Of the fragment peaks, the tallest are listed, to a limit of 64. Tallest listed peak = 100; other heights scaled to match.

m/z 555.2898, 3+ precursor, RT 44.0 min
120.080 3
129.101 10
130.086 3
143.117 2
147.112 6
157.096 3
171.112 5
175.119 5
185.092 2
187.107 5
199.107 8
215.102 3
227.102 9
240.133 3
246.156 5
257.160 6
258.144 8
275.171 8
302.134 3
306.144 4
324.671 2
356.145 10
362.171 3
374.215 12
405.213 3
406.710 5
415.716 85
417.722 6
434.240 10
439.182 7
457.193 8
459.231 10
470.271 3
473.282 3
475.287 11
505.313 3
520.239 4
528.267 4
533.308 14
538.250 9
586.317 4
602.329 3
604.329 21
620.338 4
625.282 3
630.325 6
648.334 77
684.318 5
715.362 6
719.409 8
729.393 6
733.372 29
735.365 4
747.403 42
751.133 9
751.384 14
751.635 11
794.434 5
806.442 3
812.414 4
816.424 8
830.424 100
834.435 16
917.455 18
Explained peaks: 147.112 y1 +K; 275.171 y2 +Q; 475.287 y4 +TV; 604.329 y5 +E; 733.372 y6 +E; 830.424 y7 +P; 415.716 y7^2; 917.455 y8 +S; 459.231 y8^2; 434.240 b4; 533.308 b5 +V; 648.334 b6 +D; 324.671 b6^2; 747.403 b7 +V; 834.435 b8 +S; 417.722 b8^2; 129.101 y1-18; 130.086 y1-17; 257.160 y2-18; 258.144 y2-17; 586.317 y5-18; 715.362 y6-18; 812.414 y7-18; 406.710 y7-18^2; 199.107 b2-17; 630.325 b6-18; 729.393 b7-18; 816.424 b8-18; 505.313 a5; 620.338 a6; 719.409 a7; 806.442 a8; 157.096 int. SP-28; 185.092 int. SP; 187.107 int. VS; 215.102 int. VD; 227.102 int. PE; 302.134 int. DVS; 306.144 int. SAF; 356.145 int. PEE; 362.171 int. FVD; 405.213 int. SAFV; 457.193 int. PEET; 684.318 int. PEETVQ; 120.080 imm(F)
Candidate: KSAFVDVSPEETVQK
Assignment confidence: 99%
Chemical formula: C73H118N18O26; Monoisotopic mass: 1662.8465 Da; Cleavages seen: 10 of 14; Residues whose order the peaks leave open: K1-F4, T12-V13

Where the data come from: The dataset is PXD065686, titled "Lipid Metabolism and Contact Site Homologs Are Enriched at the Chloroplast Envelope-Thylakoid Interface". Organism(s): Lathyrus oleraceus. Sample conditions: material: chloroplast membrane fraction; extract: sucrose gradient membrane fraction, in-gel tryptic digest. Enzyme used for proteolysis: trypsin. Mass spectrometer used: Orbitrap Eclipse.